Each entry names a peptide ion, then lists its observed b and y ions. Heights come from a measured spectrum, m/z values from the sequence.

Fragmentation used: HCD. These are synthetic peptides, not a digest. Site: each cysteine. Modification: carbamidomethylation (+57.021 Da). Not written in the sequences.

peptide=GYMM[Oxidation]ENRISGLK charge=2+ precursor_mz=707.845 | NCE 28
147.113	80	y1
221.092	39	b2
260.197	25	y2
317.218	45	y3
352.133	22	b3
404.250	49	y4
499.168	12	b4
532.282	24	y9++
578.250	14	b10++
597.802	82	y10++
679.334	14	y11++
787.478	18	y7
898.355	16	b7
916.521	33	y8
1011.439	24	b8
1063.556	22	y9
1098.471	43	b9
1155.492	39	b10
1194.597	14	y10
1268.576	100	b11

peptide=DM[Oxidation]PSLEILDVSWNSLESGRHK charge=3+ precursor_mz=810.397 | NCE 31
147.113	1	y1
263.070	62	b2
284.172	5	y2
447.154	3	b4
457.246	1	y8++
497.294	8	y4
584.326	19	y5
607.307	5	y10++
650.823	7	y11++
689.281	1	b6
700.357	14	y12++
713.369	15	y6
757.871	14	y13++
802.365	1	b7
814.413	31	y14++
826.453	7	y7
870.955	24	y15++
913.485	15	y8
935.476	30	y16++
992.018	20	y17++
1027.528	18	y9
1035.534	20	y18++
1084.061	100	y19++
1213.607	10	y10
1300.639	24	y11
1399.708	11	y12
1514.735	8	y13
1627.819	5	y14

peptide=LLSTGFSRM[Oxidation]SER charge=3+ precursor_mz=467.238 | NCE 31
175.119	12	y1
227.175	12	b2
391.194	2	y3
493.230	6	y8++
543.753	9	y9++
587.269	100	y10++
643.812	27	y11++

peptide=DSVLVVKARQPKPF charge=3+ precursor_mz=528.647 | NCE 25
203.066	14	b2
263.139	21	y2
302.135	15	b3
415.219	8	b4
422.245	5	y7++
486.293	9	y8++
488.287	1	y4
514.287	5	b5
535.827	29	y9++
585.361	55	y10++
616.345	2	y5
641.903	100	y11++
661.401	16	b12++
691.438	27	y12++

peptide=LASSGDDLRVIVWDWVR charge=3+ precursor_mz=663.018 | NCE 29
175.119	2	y1
185.128	21	b2
272.160	3	b3
460.267	7	y3
575.294	2	y4
671.393	17	y10++
728.907	4	y11++
761.373	4	y5
786.420	3	y12++
814.931	14	y13++
858.447	16	y14++
860.441	4	y6
901.963	100	y15++
906.968	2	b16++
937.481	31	y16++

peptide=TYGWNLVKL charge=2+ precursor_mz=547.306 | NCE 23
132.102	3	y1
260.197	30	y2
265.118	40	b2
322.140	7	b3
359.265	6	y3
472.349	3	y4
481.758	2	b8++
496.782	9	y8++
508.219	2	b4
586.392	9	y5
622.262	1	b5
735.346	4	b6
772.472	7	y6
829.493	100	y7
834.414	10	b7
962.509	2	b8
992.556	5	y8